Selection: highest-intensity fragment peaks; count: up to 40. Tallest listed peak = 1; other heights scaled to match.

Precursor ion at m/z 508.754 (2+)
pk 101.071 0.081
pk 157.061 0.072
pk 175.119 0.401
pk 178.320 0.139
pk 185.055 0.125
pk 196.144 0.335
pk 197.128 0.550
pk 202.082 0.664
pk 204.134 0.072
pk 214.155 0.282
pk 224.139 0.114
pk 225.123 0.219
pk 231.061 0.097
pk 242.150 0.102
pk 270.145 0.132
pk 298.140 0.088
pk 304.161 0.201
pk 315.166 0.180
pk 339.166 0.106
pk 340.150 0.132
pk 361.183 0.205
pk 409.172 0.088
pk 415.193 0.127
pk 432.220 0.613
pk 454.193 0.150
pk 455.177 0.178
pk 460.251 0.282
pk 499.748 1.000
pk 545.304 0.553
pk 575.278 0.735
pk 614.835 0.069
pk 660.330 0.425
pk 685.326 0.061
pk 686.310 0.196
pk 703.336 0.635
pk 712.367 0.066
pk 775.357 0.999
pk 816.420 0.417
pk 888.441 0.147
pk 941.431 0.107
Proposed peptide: QLDDIQER
Confidence in the match: confident, 99%
Modifications: none; Explained intensity: 53%; Cleavages seen: 7 of 7; Observed mass: 1015.493 Da; Residues whose order the peaks leave open: none
Peak identities:
pk 101.071 0.081 <a1>
pk 157.061 0.072 <?>
pk 175.119 0.401 <y1>
pk 178.320 0.139 <?>
pk 185.055 0.125 <?>
pk 196.144 0.335 <?>
pk 197.128 0.550 <?>
pk 202.082 0.664 <?>
pk 204.134 0.072 <?>
pk 214.155 0.282 <a2>
pk 224.139 0.114 <b2-H2O>
pk 225.123 0.219 <b2-NH3>
pk 231.061 0.097 <internal DD>
pk 242.150 0.102 <b2>
pk 270.145 0.132 <?>
pk 298.140 0.088 <?>
pk 304.161 0.201 <y2>
pk 315.166 0.180 <?>
pk 339.166 0.106 <b3-H2O>
pk 340.150 0.132 <b3-NH3>
pk 361.183 0.205 <?>
pk 409.172 0.088 <?>
pk 415.193 0.127 <y3-NH3>
pk 432.220 0.613 <y3>
pk 454.193 0.150 <b4-H2O>
pk 455.177 0.178 <b4-NH3>
pk 460.251 0.282 <?>
pk 499.748 1.000 <precursor-H2O^2>
pk 545.304 0.553 <y4>
pk 575.278 0.735 <?>
pk 614.835 0.069 <?>
pk 660.330 0.425 <y5>
pk 685.326 0.061 <?>
pk 686.310 0.196 <?>
pk 703.336 0.635 <?>
pk 712.367 0.066 <?>
pk 775.357 0.999 <y6>
pk 816.420 0.417 <?>
pk 888.441 0.147 <y7>
pk 941.431 0.107 <?>
Another precursor seems to contribute: SNLQDVADR (2+, m/z 509.25): 202.082 [b2], 315.166 [b3], 361.183 [y3], 460.251 [y4], 575.278 [y5], 703.336 [y6], 816.420 [y7]

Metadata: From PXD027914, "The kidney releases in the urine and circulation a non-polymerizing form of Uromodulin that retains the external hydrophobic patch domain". The digesting enzyme was trypsin. Note that fragmentation was by HCD.